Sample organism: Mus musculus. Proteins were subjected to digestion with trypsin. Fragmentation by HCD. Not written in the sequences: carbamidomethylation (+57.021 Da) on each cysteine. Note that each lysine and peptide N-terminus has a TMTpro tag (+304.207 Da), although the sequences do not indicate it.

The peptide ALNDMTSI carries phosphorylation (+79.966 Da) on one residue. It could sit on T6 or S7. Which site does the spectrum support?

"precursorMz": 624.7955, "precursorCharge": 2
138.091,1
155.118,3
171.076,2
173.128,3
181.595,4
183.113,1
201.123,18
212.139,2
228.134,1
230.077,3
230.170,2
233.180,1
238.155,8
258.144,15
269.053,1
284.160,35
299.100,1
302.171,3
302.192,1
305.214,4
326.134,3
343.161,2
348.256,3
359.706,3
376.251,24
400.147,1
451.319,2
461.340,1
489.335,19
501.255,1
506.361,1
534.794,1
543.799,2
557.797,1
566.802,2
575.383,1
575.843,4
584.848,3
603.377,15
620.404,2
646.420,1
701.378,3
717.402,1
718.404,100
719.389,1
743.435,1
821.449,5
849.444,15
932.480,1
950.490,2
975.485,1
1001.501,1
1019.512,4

The modification sits at S7, so the peptide is ALNDMTS(ph)I. Take y2 at 299.100 and b6 at 950.490: this evidence fits S7 and not T6.

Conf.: near certain
Marked peaks: y2 = 299.100 | y3 = 400.147 | b1 = 376.251 | b2 = 489.335 | b3 = 603.377 | b4 = 718.404 | b5 = 849.444 | b6 = 950.490 | y2-H3PO4 = 201.123 | y3-H3PO4 = 302.171 | b4-NH3 = 701.378 | b6-H2O = 932.480 | b7-H3PO4 = 1019.512 | a1 = 348.256 | a2 = 461.340 | a3 = 575.383 | a5 = 821.449 | internal LN = 228.134 | internal ND = 230.077 | internal TS(ph) = 269.053 | internal LND = 343.161 | whole tag = 305.214